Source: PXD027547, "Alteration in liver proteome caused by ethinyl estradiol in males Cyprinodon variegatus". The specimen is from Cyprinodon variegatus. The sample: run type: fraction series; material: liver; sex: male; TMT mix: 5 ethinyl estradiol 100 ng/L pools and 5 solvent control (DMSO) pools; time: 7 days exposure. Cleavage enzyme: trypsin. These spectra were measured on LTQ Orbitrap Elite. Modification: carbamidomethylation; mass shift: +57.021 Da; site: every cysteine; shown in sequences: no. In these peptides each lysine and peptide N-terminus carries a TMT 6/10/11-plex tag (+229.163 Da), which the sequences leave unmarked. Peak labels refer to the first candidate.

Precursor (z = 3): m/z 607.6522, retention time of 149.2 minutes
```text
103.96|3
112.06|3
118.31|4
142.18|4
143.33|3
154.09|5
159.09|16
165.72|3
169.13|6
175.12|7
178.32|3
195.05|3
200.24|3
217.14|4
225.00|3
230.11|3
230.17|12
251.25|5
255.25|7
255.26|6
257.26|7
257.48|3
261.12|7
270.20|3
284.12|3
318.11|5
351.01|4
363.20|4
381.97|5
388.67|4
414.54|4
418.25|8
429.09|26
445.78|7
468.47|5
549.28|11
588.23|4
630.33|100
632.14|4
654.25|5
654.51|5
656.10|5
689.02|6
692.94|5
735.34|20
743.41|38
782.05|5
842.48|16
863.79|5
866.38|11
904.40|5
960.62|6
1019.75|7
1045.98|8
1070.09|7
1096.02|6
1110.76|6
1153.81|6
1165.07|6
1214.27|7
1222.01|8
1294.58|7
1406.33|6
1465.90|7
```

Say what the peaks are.
175.12: y1 +R; 363.20: y3 +TS; 549.28: y4 +W; 735.34: y6 +GE; 866.38: y7 +M; 418.25: b2 +TS; 630.33: b4 +PD; 743.41: b5 +L; 842.48: b6 +V; 318.11: internal-MGE; 159.09: immonium W; 230.17: tag ion

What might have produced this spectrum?
TSPDLVLMGEWTSR (99%)